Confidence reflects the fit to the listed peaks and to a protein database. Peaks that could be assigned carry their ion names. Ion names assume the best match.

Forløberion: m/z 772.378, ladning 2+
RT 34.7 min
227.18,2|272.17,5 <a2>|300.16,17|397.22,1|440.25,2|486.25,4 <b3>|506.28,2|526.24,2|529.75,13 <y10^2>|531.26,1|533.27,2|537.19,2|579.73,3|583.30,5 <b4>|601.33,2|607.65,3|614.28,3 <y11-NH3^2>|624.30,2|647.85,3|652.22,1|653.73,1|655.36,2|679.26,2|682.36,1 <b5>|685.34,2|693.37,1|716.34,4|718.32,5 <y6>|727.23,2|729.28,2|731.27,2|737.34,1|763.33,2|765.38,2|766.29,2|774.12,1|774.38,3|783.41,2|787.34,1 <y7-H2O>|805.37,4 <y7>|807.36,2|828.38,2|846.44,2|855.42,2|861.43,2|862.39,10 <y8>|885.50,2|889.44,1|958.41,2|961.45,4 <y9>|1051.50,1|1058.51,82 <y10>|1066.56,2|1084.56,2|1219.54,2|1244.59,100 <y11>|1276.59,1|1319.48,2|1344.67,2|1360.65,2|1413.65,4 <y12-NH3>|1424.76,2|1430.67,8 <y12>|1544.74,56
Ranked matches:
1) IWWPVGSADEVER, 0.99
Theoretical neutral mass: 1542.7467 Da | Intensity explained: 61% | Cleavages seen: 7 of 12 | Protein match: NAD-dependent epimerase/dehydratase domain-containing protein (PDIGIT_LOCUS12182, A0A9W4URJ1) | Residues: 325-337 | Protein's organism: Periconia digitata | Precursor neutral mass: 1542.741 Da | Termini: one end was not made by the enzyme | Residues the ladder does not order: A8-R13

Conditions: The sample under study is from Periconia digitata. Mycelium ground in liquid nitrogen, sequential Tris/NaCl/urea/guanidine extraction, reduction, alkylation, trypsin digestion, C18 cleanup; nanoUHPLC timsTOF Pro PASEF DDA, Aurora C18 column, 57 min gradient. Sample details: strain: Y3 (CNCM I-4278); material: mycelium. The protein sample was treated with trypsin for digestion. Spectrometer: timsTOF Pro.